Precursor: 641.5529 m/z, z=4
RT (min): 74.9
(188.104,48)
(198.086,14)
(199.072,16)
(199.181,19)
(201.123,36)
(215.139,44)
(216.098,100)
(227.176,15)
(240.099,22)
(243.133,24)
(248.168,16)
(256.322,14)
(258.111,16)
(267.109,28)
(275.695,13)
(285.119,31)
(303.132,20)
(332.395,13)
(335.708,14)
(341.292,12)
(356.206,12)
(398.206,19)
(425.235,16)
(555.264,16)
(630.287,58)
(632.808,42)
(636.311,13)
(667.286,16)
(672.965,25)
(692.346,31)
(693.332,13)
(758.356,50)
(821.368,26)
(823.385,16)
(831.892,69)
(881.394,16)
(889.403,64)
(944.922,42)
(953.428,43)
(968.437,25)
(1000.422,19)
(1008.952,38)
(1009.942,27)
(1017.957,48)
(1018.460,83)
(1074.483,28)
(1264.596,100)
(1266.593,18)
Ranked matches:
#1 NTSIIEQDFGGHPAQFEEEMRK | 0.99
PTMs: none; Mass error: +0.6 ppm; Share of listed intensity explained: 76%; Protein match: HSP20-7 (RvY_13475-1, A0A1D1VPU4); Residues: 22-43; Taxon: Ramazzottius varieornatus; Precursor neutral mass: 2562.182 Da; Order not shown by the fragments: N1-T2, G10-H12, P13-Q15, E18-K22
Labelled peaks: {"y5": 692.346, "y6": 821.368, "y7": 968.437, "y10": 1264.596, "y10 2+": 632.808, "y13 2+": 758.356, "y14 2+": 831.892, "y15 2+": 889.403, "y16 2+": 953.428, "y17 2+": 1017.957, "y18 2+": 1074.483, "b2": 216.098, "b3": 303.132, "y14-NH3 2+": 823.385, "y16-NH3 2+": 944.922, "y17-H2O 2+": 1008.952, "b2-H2O": 198.086, "b2-NH3": 199.072, "b3-H2O": 285.119, "b4-H2O": 398.206, "a2": 188.104, "internal II-CO": 199.181, "internal SI": 201.123, "internal IE-CO": 215.139, "internal II": 227.176, "internal EQ-H2O": 240.099, "internal IE": 243.133, "internal EQ": 258.111, "y17 2+ 13C": 1018.460}

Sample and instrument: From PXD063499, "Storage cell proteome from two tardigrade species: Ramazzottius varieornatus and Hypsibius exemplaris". Species listed for the study: Ramazzottius varieornatus and Hypsibius exemplaris. Experimental condition: material: storage cells; treatment: starved 48 h. Digestion enzyme: trypsin. Instrument = Orbitrap Exploris 480; fragmentation = HCD.